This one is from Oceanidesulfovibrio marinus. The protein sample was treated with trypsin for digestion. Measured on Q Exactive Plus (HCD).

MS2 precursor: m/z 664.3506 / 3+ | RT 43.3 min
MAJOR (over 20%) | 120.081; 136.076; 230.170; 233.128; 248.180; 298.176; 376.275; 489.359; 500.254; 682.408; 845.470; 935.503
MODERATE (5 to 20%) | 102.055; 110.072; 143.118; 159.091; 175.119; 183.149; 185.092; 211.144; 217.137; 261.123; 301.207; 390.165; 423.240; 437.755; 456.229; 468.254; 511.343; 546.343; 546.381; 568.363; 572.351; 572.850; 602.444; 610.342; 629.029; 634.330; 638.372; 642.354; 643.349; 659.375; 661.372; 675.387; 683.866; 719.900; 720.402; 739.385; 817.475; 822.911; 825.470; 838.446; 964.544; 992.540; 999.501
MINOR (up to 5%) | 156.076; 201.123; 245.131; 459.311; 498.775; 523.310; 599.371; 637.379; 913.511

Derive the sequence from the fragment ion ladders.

A precursor at m/z 664.3506 with charge 3+ means a neutral mass of 1990.030 Da.

The y ions, taken from the C-terminus, build up from water plus a proton (19.018):
y1 376.275: +357.257 = K(+229.16)
y2 523.310: +147.035 = M(+15.99)
y3 610.342: +87.032 = S
y4 739.385: +129.043 = E
y6 999.501: +260.116 = a gap that fits L/I + M(+15.99), or P + Y (order open)
Spacing between the final y ion and MH+: 991.54 = a stretch of undetermined residues

b series read N-terminus first; origin at a proton (1.007):
b1 301.207: +300.200 = A with the terminal +229.16
b3 511.343: +210.136 = a gap that fits L/I + P (order open)
b4 568.363: +57.020 = G
b5 682.408: +114.045 = N
b6 845.470: +163.062 = Y
b7 992.540: +147.070 = F

Result: [+229.1629]-A<gap 210.136>GNYF<gap 260.116>ESM[+15.9949]K[+229.1629], incomplete where a mass is shown.

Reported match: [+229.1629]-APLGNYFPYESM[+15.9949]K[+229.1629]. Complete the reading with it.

210.136: PL, 210.137 by calculation
260.116: PY, 260.116 by calculation
Peptide mass: 1990.028 Da (calculated).

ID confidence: 99%
What each peak is:
imm(E): 102.055
imm(F): 120.081
imm(Y): 136.076
int PL-CO: 183.149
int PL: 211.144
whole tag: 230.170
int PY-CO: 233.128
int PY: 261.123
b1: 301.207
y1: 376.275
int PYE: 390.165
y2-CH4SO: 459.311
y6-CH4SO^2+: 468.254
y6^2+: 500.254
b3: 511.343
y2: 523.310
y3-CH4SO: 546.343
b4: 568.363
y3: 610.342
y4-CH4SO: 675.387
b5: 682.408
y4: 739.385
a6: 817.475
y5-CH4SO: 838.446
b6: 845.470
y6-CH4SO: 935.503
a7: 964.544
b7: 992.540
y6: 999.501